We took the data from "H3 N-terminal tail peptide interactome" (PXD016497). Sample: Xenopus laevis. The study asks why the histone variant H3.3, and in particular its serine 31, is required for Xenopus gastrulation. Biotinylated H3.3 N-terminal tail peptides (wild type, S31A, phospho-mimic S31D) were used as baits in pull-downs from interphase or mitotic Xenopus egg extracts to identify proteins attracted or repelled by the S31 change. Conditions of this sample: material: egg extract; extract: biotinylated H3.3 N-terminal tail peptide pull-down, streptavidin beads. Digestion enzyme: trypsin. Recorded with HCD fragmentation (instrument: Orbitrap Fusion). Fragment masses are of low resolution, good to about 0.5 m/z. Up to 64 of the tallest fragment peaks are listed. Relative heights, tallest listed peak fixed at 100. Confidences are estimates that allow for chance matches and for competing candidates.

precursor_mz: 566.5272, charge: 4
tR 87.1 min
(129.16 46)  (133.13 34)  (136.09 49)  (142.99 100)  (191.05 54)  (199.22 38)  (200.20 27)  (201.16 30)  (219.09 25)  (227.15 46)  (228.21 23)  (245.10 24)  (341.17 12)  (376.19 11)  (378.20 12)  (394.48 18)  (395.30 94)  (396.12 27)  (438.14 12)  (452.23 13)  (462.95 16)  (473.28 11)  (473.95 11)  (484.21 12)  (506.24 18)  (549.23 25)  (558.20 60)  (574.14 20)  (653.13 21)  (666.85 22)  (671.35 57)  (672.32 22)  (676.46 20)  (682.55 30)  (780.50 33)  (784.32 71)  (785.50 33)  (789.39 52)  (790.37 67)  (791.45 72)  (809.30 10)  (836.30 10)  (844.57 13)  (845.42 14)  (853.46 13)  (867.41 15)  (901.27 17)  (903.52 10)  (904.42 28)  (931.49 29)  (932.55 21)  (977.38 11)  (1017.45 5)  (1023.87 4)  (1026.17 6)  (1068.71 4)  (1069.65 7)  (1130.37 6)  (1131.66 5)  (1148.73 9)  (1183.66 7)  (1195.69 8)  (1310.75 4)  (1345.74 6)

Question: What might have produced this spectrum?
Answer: SMDELKDVYNHFLLYYGR - confident, 99%

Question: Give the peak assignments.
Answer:
136.09,imm. Y
191.05,a2
201.16,b2-H2O
219.09,b2
378.20,y3-NH3
395.30,y3
396.12,y3 isotope
558.20,y4
666.85,b11++
671.35,y5
672.32,y5 isotope
682.55,y16+++
780.50,y12++
784.32,y6
785.50,y6 isotope
844.57,y13++ or b14-H2O++
853.46,b14++
901.27,y14++
931.49,y7
932.55,y7 isotope
1068.71,y8
1195.69,b10
1345.74,y10

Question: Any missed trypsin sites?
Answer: Total missed: 1 (after K6).

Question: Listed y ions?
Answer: y3, y4, y5, y6, y7, y8, y10, y12, y14 and y16.

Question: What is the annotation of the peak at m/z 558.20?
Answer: m/z 558.20 is identified as y4, representing the last 4 residues (YYGR), charge 1+.